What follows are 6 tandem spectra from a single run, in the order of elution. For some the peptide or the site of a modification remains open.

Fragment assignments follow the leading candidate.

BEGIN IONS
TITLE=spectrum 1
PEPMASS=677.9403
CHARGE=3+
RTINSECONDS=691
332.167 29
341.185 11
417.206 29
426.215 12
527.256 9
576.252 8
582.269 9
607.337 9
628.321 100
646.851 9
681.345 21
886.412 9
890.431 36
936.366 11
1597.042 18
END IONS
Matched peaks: b6 582.269, b7 +V 681.345, y9-H2O 936.366, b7-H2O++ 332.167, b9-H3PO4++ 426.215
Proposed peptides:
- RGGHSSVS[Phospho]TESESSSFHSS: 0.10
- RGGHSSVSTESESSS[Phospho]FHSS: 0.10
- RGGHSSVSTESES[Phospho]SSFHSS: 0.10
- RGGHSSVSTESESS[Phospho]SFHSS: 0.10

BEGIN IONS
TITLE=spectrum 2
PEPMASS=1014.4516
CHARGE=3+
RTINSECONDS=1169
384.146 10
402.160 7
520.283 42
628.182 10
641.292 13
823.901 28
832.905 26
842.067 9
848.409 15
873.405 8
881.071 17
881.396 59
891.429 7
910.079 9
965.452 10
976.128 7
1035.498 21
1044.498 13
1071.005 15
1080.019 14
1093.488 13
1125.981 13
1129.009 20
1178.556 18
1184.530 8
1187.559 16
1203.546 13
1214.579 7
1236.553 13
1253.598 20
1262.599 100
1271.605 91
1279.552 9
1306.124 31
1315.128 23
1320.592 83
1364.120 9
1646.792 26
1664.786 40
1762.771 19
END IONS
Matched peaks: y4 520.283, y16 1762.771, y20++ 1093.488, y21++ +A 1129.009, y23++ +SQ 1236.553, y25++ +PA 1320.592, y26++ +S 1364.120, b4 402.160, b13 1279.552, y8-H3PO4 891.429, y12-H3PO4 1271.605, y16-H3PO4 1664.786, y16-H3PO4++ 832.905, y18-H3PO4++ 965.452, y20-H3PO4++ 1044.498, y21-H3PO4++ 1080.019, y22-NH3++ 1184.530, y23-H3PO4++ 1187.559, y26-H3PO4++ 1315.128, b4-H2O 384.146
Proposed peptides:
- EGQSPASQAGTQHPPAQATAHSQSS[Phospho]PEFK: 0.60
- EGQSPASQAGTQHPPAQATAHS[Phospho]QSSPEFK: 0.15
- EGQSPASQAGTQHPPAQATAHSQS[Phospho]SPEFK: 0.10

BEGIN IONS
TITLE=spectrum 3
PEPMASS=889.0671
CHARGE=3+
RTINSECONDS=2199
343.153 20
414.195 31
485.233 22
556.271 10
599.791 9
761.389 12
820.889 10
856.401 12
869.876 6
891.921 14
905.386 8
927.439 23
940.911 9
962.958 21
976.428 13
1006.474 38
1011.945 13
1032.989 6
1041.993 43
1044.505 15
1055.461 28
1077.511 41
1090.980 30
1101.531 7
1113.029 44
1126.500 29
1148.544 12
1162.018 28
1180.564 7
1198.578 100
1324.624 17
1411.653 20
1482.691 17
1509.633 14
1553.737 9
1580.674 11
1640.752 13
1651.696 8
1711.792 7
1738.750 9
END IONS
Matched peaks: y8 761.389, y11 +PGE 1044.505, y12 +G 1101.531, y13 +P 1198.578, y13++ 599.791, y16 +SGS[Phospho] 1509.633, y17 +A 1580.674, y18 +A 1651.696, y19 +S 1738.750, y19++ 869.876, y20++ +A 905.386, y21++ +A 940.911, y22++ +A 976.428, y23++ +A 1011.945, y24++ +S 1055.461, y25++ +A 1090.980, y26++ +A 1126.500, y27++ +A 1162.018, b5 414.195, b6 +A 485.233, b7 +A 556.271, b11 856.401, b12 +A 927.439, y13-H2O 1180.564, y15-H3PO4 1324.624, y16-H3PO4 1411.653, y17-H3PO4 1482.691, y18-H3PO4 1553.737, y19-H3PO4 1640.752, y19-H3PO4++ 820.889, y20-H3PO4 1711.792, y21-H3PO4++ 891.921, y23-H3PO4++ 962.958, y24-H3PO4++ 1006.474, y25-H3PO4++ 1041.993, y26-H3PO4++ 1077.511, y27-H3PO4++ 1113.029, y28-H3PO4++ 1148.544
Proposed peptides:
- [Acetyl]-AASAAAASAAAASAASGS[Phospho]PGPGEGSAGGEKR: 0.98

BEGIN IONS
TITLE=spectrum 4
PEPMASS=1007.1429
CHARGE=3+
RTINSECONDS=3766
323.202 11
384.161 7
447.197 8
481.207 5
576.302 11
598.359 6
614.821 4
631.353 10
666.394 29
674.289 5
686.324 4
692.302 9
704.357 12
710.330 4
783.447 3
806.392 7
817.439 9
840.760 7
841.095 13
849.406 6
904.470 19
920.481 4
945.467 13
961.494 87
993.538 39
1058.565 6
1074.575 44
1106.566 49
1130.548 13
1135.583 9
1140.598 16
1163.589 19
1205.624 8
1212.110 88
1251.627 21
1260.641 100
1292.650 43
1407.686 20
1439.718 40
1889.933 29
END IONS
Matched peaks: y5 576.302, y6 +Q 704.357, y7 +L 817.439, y8 +S 904.470, y9 +G 961.494, y10 +L 1074.575, y11 +M 1205.624, y12 +S 1292.650, y13 +D 1407.686, y18 1889.933, y18++ 945.467, y21++ +PPK 1106.566, y23++ +GG 1163.589, y24++ +P 1212.110, y25++ +P 1260.641, y25-H2O++ 1251.627
Proposed peptides:
- TGSSS[Phospho]PPGGPPKPGSQLDSMLGSLQSDLNK: 0.45
- TGS[Phospho]SSPPGGPPKPGSQLDSMLGSLQSDLNK: 0.20
- T[Phospho]GSSSPPGGPPKPGSQLDSMLGSLQSDLNK: 0.15
- TGSS[Phospho]SPPGGPPKPGSQLDSMLGSLQSDLNK: 0.10

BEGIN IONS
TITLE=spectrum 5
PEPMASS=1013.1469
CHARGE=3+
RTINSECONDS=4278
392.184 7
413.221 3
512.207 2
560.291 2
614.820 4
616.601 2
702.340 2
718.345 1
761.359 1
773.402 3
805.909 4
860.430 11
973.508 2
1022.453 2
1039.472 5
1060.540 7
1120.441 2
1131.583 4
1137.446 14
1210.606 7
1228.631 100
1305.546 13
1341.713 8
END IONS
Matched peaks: y7 773.402, y8 +S 860.430, y9 +L 973.508, y10 +S 1060.540, y11 +A 1131.583, y12 +P 1228.631, y12++ 614.820, y13 +L 1341.713, b10 1137.446, b12 +PA 1305.546, y12-H2O 1210.606, b5-H3PO4 512.207, b10-H3PO4 1039.472, int(PAPF) 413.221, int(PAPFF) 560.291
Proposed peptides:
- NQGET[Phospho]PTTEVPAPFFLPASLSANNTPTR: 0.60
- NQGETPTT[Phospho]EVPAPFFLPASLSANNTPTR: 0.15
- NQGETPT[Phospho]TEVPAPFFLPASLSANNTPTR: 0.10

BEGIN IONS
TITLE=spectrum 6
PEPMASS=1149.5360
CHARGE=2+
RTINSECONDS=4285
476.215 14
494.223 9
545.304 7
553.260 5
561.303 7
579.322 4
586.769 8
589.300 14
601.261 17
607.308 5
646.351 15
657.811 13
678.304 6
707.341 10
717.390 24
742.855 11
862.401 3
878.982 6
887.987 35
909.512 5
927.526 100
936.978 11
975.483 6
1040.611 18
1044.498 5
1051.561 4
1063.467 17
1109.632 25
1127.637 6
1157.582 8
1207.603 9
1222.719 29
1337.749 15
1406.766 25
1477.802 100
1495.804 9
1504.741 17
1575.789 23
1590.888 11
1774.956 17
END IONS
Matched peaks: y4 545.304, y5 +T 646.351, y6 +A 717.390, y8 +PI 927.526, y9 +L 1040.611, y10 +S[Phospho] 1207.603, y8-H2O 909.512, y10-H3PO4 1109.632, y11-H3PO4 1222.719, y12-H3PO4 1337.749, y13-H3PO4 1504.741, y14-H3PO4 1575.789, y17-H3PO4++ 936.978, b5-H2O 494.223, b6-H2O 607.308
Proposed peptides:
- EPTPSIAS[Phospho]DIS[Phospho]LPIATQELR: 0.85
- EPTPS[Phospho]IASDIS[Phospho]LPIATQELR: 0.10

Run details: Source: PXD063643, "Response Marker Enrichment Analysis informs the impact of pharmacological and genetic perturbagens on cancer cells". Species: Homo sapiens. Sample conditions: strain: P31/FUJ; material: acute myeloid leukaemia cell line cells; health: acute myeloid leukaemia; extract: phosphopeptide enrichment (TiO2). Proteins were cut into peptides with trypsin. The instrument was Q Exactive.